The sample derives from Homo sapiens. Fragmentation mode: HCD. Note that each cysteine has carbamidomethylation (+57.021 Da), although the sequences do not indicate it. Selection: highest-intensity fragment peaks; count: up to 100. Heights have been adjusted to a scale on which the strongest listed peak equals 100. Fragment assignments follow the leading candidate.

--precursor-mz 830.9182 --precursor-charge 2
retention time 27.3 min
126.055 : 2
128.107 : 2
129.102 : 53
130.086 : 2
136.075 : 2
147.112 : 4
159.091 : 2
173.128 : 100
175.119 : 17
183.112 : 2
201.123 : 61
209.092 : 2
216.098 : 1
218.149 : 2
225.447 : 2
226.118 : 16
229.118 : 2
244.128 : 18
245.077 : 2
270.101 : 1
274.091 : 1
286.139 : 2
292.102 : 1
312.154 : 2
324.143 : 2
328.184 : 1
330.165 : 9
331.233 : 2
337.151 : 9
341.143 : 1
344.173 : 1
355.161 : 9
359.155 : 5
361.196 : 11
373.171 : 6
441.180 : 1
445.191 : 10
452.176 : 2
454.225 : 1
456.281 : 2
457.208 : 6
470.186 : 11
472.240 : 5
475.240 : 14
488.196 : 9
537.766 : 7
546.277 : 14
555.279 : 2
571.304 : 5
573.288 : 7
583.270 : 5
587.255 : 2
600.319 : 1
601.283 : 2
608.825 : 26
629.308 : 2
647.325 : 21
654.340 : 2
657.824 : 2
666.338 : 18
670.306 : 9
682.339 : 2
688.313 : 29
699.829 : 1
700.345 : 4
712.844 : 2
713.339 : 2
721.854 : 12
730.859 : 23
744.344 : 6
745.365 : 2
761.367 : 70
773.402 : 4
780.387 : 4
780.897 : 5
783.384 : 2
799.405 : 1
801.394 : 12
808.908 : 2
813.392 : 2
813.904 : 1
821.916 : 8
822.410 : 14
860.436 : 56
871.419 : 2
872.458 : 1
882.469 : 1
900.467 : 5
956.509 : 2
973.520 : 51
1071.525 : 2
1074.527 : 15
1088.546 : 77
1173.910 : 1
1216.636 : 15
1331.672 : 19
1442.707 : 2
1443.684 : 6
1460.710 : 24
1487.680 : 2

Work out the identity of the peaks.
| m/z | ion |
|---|---|
| 175.12 | y1 |
| 361.20 | y2 |
| 475.24 | y3 |
| 546.28 | y4 |
| 647.33 | y5 |
| 761.37 | y6 |
| 860.44 | y7 |
| 973.52 | y8 |
| 1088.55 | y9 |
| 1216.64 | y10 |
| 608.83 | y10^2 |
| 1331.67 | y11 |
| 666.34 | y11^2 |
| 1460.71 | y12 |
| 730.86 | y12^2 |
| 780.39 | y13^2 |
| 201.12 | b2 |
| 330.17 | b3 |
| 445.19 | b4 |
| 573.29 | b5 |
| 688.31 | b6 |
| 801.39 | b7 |
| 900.47 | b8 |
| 344.17 | y2-NH3 |
| 629.31 | y5-H2O |
| 744.34 | y6-NH3 |
| 1071.53 | y9-NH3 |
| 657.82 | y11-NH3^2 |
| 1442.71 | y12-H2O |
| 1443.68 | y12-NH3 |
| 721.85 | y12-H2O^2 |
| 183.11 | b2-H2O |
| 312.15 | b3-H2O |
| 555.28 | b5-H2O |
| 670.31 | b6-H2O |
| 783.38 | b7-H2O |
| 173.13 | a2 |
| 773.40 | a7 |
| 821.92 | precursor-H2O^2 |
| 822.41 | precursor-NH3^2 |
| 216.10 | internal NT |
| 229.12 | internal VE |
| 244.13 | internal DK |
| 245.08 | internal ED |
| 328.18 | internal DLV |
| 355.16 | internal EDK-H2O |
| 359.16 | internal DKD |
| 373.17 | internal EDK |
| 456.28 | internal KDLV |
| 472.24 | internal VEDK |
| 488.20 | internal EDKD |
| 159.09 | imm(W) |

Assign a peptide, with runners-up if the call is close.
TVEDKDLVNTANWR 99%